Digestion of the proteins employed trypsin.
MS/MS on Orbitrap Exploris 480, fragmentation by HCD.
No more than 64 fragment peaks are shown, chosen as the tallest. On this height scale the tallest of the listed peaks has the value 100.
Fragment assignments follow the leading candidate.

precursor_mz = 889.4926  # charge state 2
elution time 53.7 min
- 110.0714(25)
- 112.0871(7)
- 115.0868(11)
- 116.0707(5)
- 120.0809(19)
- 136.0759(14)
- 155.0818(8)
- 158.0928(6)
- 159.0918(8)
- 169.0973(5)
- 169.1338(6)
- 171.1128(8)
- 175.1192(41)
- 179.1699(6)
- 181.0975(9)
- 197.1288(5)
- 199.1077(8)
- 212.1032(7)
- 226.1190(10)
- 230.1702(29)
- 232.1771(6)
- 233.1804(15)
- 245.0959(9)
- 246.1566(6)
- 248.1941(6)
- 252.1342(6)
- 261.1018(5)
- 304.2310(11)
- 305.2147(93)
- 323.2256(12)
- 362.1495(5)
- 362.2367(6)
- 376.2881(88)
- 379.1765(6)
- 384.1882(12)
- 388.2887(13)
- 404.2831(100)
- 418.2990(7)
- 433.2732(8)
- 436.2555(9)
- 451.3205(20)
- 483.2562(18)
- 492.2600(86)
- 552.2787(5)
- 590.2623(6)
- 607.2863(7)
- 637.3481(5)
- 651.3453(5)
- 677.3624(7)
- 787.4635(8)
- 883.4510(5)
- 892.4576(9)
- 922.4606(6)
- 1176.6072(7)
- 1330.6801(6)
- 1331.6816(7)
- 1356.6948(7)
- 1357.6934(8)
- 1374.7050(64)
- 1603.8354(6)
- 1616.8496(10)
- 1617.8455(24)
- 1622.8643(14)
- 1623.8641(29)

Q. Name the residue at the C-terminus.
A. Arginine [R].

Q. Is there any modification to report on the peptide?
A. Modified: yes (a TMTpro tag on the N-terminus).

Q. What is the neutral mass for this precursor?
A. That works out to 1776.971 Da: (m/z − 1.00728) × 2.

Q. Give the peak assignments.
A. 112.09 immonium R-NH3, 158.09 y1-NH3, 171.11 internal PT-CO, 175.12 y1, 181.10 internal PT-H2O, 199.11 internal PT, 261.10 y2-NH3, 305.21 intact tag, 362.15 y3-NH3, 376.29 a1, 379.18 y3, 384.19 internal PTAN, 404.28 b1, 483.26 internal PTANV, 492.26 y4, 590.26 y5-NH3, 607.29 y5, 787.46 b5, 892.46 y8, 1176.61 y11, 1356.69 y13-H2O, 1357.69 y13-H2O M+1, 1374.71 y13

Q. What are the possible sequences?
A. (+304.21)-VPTANVSVVDLTCR
Confidence: very high, 99%

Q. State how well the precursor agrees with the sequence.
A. Calculated m/z 889.4937 implies an error of -1.2 ppm.